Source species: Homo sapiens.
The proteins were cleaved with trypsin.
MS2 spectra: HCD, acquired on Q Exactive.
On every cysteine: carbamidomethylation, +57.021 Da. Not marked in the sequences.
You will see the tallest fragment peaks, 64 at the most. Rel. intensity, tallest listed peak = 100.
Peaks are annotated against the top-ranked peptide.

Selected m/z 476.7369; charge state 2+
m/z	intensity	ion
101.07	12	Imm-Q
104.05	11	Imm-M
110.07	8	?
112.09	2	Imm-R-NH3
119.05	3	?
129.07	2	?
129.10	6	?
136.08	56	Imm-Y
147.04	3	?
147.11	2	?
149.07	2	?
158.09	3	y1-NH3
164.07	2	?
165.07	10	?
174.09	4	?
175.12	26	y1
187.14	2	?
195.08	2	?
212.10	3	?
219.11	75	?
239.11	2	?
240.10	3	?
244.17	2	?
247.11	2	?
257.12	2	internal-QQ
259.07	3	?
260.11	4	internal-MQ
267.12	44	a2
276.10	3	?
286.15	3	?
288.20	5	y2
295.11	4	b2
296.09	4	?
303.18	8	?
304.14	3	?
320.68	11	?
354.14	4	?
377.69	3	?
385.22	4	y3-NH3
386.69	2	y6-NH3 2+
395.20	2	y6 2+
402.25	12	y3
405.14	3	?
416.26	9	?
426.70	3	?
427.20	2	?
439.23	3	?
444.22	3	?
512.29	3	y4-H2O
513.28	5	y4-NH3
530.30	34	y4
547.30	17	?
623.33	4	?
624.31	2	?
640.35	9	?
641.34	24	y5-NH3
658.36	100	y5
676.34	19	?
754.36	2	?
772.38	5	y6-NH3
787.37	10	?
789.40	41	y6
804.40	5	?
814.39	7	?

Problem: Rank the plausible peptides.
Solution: YMQQNIR (high, 99%)

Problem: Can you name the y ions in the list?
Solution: y1, y2, y3, y4, y5 and y6.

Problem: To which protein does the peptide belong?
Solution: Cadherin-2 (CDH2, P19022), residues 527 to 533.